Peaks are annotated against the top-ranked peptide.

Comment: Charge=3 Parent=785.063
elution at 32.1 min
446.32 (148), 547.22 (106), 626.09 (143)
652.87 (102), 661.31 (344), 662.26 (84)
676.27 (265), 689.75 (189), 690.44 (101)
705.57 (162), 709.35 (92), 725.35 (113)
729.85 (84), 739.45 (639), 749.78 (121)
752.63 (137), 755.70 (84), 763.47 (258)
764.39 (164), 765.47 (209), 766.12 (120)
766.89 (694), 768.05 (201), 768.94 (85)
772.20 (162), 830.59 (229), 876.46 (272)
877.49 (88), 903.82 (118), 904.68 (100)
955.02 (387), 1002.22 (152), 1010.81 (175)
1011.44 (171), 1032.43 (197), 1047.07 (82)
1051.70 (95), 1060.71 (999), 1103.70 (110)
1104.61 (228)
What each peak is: 446.32 (y4); 547.22 (y5); 676.27 (y6); 876.46 (y8); 1032.43 (y10); 1103.70 (y11); 626.09 (b10^2+); 661.31 (b11^2+); 689.75 (b12^2+); 739.45 (b13^2+); 903.82 (b16^2+); 1010.81 (b18^2+); 1060.71 (b19^2+); 877.49 (y8 M+1)
Likeliest peptide: RAEYAC(cam)EQLEAGVSLETIVSK (prob. 90%)
Matched intensity: 46%
Organism: Eubacterium limosum
Order taken from the database: R1-E10, S14-L15, S20-K21

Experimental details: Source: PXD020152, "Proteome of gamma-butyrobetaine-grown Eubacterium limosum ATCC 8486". Organism(s): Eubacterium limosum. The sample: strain: ATCC 8486; genome: CP019962.1; material: cells; treatment: gamma-butyrobetaine as growth substrate; dose: 50 mM; medium: defined anaerobic low salt medium. The proteins had been digested by trypsin. Spectra from Orbitrap Fusion. Fragment m/z values are accurate only to about 0.5.